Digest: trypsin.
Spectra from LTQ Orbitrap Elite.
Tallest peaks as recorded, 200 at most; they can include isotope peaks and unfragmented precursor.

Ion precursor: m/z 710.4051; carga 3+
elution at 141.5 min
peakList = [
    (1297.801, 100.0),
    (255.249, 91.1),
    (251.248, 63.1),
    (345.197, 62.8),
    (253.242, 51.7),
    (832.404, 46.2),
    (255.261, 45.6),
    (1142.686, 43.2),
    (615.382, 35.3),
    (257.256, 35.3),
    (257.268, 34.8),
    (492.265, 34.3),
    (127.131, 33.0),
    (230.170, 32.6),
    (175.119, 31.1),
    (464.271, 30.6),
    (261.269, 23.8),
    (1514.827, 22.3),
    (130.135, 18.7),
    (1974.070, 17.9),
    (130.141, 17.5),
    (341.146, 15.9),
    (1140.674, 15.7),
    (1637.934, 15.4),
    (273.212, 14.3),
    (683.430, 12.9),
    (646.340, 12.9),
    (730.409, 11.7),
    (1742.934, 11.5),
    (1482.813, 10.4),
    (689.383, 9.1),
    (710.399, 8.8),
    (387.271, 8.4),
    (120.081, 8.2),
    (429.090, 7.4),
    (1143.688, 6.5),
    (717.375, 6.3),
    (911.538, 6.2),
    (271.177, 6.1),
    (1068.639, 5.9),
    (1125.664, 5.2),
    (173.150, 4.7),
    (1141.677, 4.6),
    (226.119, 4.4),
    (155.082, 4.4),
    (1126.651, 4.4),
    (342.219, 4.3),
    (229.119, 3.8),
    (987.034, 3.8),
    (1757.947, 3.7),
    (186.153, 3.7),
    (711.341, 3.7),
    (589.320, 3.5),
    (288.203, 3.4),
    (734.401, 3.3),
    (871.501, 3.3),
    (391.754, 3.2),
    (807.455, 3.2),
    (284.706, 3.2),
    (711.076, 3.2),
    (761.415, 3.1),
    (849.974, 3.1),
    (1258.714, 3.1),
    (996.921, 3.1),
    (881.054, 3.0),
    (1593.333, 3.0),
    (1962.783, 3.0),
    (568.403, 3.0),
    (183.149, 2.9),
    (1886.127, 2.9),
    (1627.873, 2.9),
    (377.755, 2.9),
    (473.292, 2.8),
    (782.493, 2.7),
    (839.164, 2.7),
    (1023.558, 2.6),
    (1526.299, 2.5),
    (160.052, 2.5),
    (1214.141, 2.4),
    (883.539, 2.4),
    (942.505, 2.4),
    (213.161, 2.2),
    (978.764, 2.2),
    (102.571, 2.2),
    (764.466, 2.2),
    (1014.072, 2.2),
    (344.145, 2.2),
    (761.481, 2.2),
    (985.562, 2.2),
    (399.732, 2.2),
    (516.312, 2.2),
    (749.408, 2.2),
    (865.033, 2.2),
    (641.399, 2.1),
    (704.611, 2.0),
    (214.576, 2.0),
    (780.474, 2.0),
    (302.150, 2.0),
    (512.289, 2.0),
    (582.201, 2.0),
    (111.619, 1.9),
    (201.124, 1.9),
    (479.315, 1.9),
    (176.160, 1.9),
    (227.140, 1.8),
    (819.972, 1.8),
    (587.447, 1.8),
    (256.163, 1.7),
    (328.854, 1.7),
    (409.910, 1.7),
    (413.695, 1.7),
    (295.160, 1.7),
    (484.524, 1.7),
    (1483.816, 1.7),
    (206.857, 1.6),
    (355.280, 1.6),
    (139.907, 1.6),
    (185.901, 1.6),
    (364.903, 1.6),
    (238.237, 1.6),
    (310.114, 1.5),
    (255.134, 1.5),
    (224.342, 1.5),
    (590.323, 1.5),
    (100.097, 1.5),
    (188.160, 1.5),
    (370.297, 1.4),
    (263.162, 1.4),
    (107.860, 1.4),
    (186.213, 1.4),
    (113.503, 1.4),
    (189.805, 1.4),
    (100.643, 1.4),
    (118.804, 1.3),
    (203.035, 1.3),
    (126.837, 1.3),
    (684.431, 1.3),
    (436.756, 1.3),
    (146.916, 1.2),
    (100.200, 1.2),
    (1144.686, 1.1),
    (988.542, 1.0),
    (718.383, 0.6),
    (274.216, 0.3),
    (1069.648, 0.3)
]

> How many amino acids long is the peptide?
Its length is 15 residues.

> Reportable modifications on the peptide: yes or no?
Yes. Modification(s): a TMT 6/10/11-plex tag on the N-terminus and a TMT 6/10/11-plex tag on K9.

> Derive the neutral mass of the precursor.
It is 2128.193 Da, since (m/z − 1.00728) × 3 gives that value.

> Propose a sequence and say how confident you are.
* (tmt)-DFPGADPLK(tmt)DVEVLR, confident, 99%

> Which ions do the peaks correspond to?
1297.801 [y9], 345.197 [b1], 832.404 [b6], 615.382 [y5], 492.265 [b2], 127.131 [tag reporter], 230.170 [tag ion], 175.119 [y1], 464.271 [a2], 1514.827 [b10], 130.135 [tag reporter], 130.141 [tag reporter], 341.146 [int(PGAD)], 1637.934 [y13], 683.430 [int(DPLK(tmt))], 646.340 [b4], 730.409 [y6], 1742.934 [b12], 689.383 [a5], 387.271 [y3], 120.081 [immonium F], 717.375 [b5], 911.538 [int(PLK(tmt)DVE)], 271.177 [y2-NH3], 226.119 [int(PGA)], 589.320 [b3], 288.203 [y2], 807.455 [b11^2+], 568.403 [int(PLK(tmt))], 782.493 [int(PLK(tmt)DV)], 344.145 [int(DVE)], 516.312 [y4], 749.408 [b10-NH3^2+], 302.150 [int(FPG)], 590.323 [b3 iso1], 684.431 [int(DPLK(tmt)) iso1], 718.383 [b5 iso1]

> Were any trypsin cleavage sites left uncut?
The enzyme failed to cut after K9, giving a count of 1.

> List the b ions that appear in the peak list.
b1, b2, b3, b4, b5, b6, b10, b11 and b12.

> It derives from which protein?
Annexin (A0A3Q2E7S2), residues 249 to 263; number of other genes with the same peptide: 3.

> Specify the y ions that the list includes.
y1, y2, y3, y4, y5, y6, y9 and y13.